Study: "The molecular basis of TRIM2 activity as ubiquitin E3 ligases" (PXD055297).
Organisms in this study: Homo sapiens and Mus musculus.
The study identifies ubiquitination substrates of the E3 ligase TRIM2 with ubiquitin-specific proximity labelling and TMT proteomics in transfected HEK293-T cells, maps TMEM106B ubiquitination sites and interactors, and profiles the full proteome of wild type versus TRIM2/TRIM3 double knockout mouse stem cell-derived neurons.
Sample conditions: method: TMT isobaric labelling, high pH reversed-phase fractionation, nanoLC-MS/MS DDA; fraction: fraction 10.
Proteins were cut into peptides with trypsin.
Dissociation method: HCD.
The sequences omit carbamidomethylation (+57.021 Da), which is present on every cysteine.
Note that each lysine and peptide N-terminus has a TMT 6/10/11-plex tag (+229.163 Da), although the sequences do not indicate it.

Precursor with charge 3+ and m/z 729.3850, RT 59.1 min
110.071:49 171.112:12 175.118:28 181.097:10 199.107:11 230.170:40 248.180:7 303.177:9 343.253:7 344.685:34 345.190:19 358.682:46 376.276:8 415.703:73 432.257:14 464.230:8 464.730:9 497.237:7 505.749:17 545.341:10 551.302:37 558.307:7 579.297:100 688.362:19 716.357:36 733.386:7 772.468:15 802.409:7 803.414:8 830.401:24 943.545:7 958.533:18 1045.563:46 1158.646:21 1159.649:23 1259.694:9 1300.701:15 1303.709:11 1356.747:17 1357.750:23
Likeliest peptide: EGYHNPTISGENLIGLSR
Conf.: 99%
PTMs: only the fixed ones
Source protein: General transcription factor 3C polypeptide 5 (Gtf3c5, Q8R2T8)
Organism: Mus musculus
Order not shown by the fragments: E1-Y3, G10-E11, N12-L13, G15-S17
Identified fragments:
110.071 49 immonium H
171.112 12 int(IG)
175.118 28 y1
181.097 10 int(PT-H2O)
199.107 11 int(PT)
230.170 40 cleaved tag
248.180 7 ?
303.177 9 ?
343.253 7 ?
344.685 34 ?
345.190 19 ?
358.682 46 b4^2
376.276 8 ?
415.703 73 b5^2
432.257 14 y4
464.230 8 b6^2
464.730 9 b6^2 13C
497.237 7 ?
505.749 17 b7-H2O^2
545.341 10 y5
551.302 37 a3
558.307 7 ?
579.297 100 b3
688.362 19 a4
716.357 36 b4
733.386 7 ?
772.468 15 y7
802.409 7 a5
803.414 8 a5 13C
830.401 24 b5
943.545 7 ?
958.533 18 y9
1045.563 46 y10
1158.646 21 y11
1159.649 23 y11 13C
1259.694 9 y12
1300.701 15 ?
1303.709 11 ?
1356.747 17 y13
1357.750 23 y13 13C